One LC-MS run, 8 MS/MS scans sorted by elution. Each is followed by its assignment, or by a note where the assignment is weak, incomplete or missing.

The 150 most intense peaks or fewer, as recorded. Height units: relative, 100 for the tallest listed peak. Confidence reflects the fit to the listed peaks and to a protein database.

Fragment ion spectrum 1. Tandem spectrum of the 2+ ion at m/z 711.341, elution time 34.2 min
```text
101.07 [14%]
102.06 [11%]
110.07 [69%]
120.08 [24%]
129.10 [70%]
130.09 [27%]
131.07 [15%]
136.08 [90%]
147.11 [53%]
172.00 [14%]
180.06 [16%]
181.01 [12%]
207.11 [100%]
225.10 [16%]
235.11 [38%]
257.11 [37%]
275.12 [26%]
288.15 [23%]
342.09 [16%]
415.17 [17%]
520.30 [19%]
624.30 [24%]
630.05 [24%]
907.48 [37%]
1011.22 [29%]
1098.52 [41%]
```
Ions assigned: nothing assigned
Leading candidate: unassigned

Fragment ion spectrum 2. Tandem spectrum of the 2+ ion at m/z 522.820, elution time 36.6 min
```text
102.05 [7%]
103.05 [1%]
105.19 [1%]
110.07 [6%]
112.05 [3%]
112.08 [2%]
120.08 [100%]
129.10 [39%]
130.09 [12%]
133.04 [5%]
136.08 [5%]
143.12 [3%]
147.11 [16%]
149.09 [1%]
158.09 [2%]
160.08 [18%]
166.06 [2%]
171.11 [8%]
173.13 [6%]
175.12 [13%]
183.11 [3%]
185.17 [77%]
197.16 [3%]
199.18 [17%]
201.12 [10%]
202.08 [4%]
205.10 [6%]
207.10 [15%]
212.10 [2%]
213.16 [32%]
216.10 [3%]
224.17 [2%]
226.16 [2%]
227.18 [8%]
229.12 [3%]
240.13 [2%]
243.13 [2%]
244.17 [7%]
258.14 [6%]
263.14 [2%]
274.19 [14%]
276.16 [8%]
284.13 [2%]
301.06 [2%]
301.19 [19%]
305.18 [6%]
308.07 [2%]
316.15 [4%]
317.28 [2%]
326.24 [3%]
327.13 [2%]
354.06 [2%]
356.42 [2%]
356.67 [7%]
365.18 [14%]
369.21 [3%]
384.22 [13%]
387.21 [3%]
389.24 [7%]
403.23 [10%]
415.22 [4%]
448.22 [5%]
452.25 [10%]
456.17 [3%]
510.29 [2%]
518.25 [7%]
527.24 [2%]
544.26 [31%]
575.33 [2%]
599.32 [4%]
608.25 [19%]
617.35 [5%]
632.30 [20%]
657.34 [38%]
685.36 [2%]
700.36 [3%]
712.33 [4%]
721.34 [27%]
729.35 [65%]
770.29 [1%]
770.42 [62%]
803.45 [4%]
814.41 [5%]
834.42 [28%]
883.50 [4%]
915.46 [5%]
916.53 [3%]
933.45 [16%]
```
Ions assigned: nothing assigned
Leading candidate: unassigned
Some peaks fit a peptide that may have been co-isolated: LGFPNDEVR/2 at m/z 523.77, with b2+ 171.11, y1+ 175.12, y2+ 274.19, y3+ 403.23, y4+ 518.25, y5+ 632.30, y6+ 729.35, y8+ 933.45

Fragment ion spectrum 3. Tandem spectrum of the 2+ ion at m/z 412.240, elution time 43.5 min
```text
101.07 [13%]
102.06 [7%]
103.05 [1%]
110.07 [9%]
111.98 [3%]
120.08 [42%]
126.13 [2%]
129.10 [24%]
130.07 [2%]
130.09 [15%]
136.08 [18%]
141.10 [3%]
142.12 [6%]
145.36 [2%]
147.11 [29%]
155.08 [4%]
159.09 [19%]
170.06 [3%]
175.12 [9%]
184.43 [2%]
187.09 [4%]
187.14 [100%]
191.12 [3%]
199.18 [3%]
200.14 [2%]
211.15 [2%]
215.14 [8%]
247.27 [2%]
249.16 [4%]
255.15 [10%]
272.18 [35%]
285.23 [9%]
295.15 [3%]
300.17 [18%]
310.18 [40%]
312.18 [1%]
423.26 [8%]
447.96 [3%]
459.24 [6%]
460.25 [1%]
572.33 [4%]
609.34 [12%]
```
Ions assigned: nothing assigned
Leading candidate: unknown

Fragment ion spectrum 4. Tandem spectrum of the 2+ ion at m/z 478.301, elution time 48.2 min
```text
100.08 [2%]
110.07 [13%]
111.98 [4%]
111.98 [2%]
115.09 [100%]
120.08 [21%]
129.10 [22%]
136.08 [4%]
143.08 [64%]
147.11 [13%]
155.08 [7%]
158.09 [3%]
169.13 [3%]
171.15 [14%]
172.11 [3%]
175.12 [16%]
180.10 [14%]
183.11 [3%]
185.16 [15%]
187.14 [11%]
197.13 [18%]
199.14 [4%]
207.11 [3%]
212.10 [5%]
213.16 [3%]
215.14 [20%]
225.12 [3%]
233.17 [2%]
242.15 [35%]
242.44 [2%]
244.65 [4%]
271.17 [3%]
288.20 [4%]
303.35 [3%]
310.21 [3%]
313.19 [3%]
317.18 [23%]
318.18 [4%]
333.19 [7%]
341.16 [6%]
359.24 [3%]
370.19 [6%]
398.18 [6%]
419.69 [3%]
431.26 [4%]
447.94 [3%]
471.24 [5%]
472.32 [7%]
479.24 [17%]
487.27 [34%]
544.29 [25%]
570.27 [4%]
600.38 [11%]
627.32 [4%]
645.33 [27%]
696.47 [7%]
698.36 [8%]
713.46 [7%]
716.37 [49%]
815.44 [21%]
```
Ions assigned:
175.12 y1+ +R
288.20 y2+ +I
359.24 y3+ +A
472.32 y4+ +I
600.38 y5+ +Q
713.46 y6+ +L
158.09 y1-NH3+
271.17 y2-NH3+
225.12 b2-H2O+
215.14 a2+
Leading candidate: ELLQIAIR
Posterior probability: 90%

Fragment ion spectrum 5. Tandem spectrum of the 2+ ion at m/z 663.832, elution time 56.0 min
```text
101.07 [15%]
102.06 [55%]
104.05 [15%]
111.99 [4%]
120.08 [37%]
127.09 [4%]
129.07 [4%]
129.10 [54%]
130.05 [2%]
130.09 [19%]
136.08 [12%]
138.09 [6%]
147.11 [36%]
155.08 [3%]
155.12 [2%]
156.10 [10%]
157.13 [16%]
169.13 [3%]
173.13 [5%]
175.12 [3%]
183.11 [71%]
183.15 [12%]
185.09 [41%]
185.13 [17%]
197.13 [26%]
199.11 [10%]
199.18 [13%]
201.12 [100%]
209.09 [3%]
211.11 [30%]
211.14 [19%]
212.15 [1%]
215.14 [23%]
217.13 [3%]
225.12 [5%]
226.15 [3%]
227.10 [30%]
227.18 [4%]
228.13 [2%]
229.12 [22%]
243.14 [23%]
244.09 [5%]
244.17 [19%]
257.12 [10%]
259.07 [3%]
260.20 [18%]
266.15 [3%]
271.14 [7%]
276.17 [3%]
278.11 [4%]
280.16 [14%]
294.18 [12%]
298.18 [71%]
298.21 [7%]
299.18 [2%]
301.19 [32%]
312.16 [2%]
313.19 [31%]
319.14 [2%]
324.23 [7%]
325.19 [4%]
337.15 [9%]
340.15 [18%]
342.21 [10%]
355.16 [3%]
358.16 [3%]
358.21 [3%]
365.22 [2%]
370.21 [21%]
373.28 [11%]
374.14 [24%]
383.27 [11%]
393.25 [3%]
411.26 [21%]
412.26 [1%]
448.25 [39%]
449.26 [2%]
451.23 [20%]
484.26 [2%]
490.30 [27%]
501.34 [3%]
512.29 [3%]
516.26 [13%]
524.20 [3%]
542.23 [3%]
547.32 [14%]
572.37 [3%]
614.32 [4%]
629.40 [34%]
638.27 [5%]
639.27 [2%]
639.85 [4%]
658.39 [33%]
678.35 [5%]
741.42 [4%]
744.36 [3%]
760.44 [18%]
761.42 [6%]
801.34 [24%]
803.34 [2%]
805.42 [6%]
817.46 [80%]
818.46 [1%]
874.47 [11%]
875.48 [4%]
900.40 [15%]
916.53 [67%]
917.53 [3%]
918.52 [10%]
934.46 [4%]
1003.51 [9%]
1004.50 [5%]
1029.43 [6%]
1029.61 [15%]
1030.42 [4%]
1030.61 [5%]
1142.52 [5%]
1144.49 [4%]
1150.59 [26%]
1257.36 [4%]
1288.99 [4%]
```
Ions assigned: nothing assigned
Leading candidate: no peptide assigned
Some peaks fit a peptide that may have been co-isolated: EVELENKFENMGAQLLK/3 at m/z 664.68, with y1+ 147.11, b2+ 229.12, y2+ 260.20, b3+ 358.16, y3+ 373.28, y4+ 501.34, y5+ 572.37, y6+ 629.40, y7+ 760.44, y10+ 1150.59

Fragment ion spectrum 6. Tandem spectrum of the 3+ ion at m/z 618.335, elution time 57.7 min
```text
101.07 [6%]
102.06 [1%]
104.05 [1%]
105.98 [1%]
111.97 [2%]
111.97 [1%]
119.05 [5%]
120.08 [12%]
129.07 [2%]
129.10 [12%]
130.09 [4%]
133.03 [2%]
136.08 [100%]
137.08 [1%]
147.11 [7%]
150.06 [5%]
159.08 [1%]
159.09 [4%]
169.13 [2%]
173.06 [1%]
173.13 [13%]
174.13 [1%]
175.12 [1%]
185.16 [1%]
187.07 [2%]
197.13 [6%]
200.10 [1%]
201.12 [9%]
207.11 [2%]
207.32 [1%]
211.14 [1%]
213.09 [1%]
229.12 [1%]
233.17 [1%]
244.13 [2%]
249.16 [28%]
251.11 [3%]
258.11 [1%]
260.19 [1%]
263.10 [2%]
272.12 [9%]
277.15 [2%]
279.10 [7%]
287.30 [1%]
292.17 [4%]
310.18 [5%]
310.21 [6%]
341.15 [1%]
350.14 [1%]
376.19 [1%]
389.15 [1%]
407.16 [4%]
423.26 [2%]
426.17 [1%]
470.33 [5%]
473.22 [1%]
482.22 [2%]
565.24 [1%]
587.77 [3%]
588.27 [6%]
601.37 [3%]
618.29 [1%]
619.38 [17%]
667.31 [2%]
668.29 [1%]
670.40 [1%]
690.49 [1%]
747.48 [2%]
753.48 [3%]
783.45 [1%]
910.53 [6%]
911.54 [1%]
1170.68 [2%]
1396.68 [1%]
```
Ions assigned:
147.11 y1+ +K
310.18 y2+ +Y
423.26 y3+ +L
747.48 y6+ +KPV
910.53 y7+ +Y
1170.68 y9+ +FI
277.15 b2+ +YI
129.10 y1-H2O+
130.09 y1-NH3+
292.17 y2-H2O+
249.16 a2+
101.07 int GA-CO
129.07 int GA
169.13 int PV-CO
197.13 int PV
263.10 int DF
279.10 int YD
310.21 int PVL
376.19 int DFI
407.16 int GAYD
426.17 int YDF
120.08 imm F
136.08 imm Y
137.08 imm Y iso1
911.54 y7+ iso1
Leading candidate: YIGAYDFIYKPVLYK
Posterior probability: 85%

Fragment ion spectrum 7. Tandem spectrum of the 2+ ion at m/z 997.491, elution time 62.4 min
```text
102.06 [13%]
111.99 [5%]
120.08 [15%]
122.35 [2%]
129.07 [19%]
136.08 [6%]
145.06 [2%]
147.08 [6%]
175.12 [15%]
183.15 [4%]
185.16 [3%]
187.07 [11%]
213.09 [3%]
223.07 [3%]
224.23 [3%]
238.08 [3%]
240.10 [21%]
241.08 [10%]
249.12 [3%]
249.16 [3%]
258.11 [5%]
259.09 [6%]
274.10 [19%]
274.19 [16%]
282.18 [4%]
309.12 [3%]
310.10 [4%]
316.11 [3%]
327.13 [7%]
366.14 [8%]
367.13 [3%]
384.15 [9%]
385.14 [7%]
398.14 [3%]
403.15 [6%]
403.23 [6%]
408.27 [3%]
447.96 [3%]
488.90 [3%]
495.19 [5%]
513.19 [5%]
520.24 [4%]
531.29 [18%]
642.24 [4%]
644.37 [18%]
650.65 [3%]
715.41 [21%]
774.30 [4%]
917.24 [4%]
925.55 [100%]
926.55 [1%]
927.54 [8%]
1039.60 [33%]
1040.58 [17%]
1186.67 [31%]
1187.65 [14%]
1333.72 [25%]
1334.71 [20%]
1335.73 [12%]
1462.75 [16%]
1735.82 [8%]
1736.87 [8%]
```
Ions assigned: nothing assigned
Leading candidate: not identified

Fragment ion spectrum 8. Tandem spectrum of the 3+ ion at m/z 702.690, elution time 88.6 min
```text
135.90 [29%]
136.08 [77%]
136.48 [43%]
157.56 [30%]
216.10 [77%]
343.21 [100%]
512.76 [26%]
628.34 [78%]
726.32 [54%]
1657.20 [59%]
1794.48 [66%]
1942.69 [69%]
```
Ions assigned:
343.21 y3+ +PAR
628.34 y6+ +GID
216.10 b2+ +TN
136.08 imm Y
Leading candidate: TNVIEVALDYLSC[Carbamidomethyl]GIDPAR
Posterior probability: 60%

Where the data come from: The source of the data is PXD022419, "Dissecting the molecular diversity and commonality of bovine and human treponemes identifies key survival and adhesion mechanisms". Experimental condition: organism: Treponema pedis; material: cell pellet. Protease for the digest: trypsin. The instrument in this experiment was Q Exactive.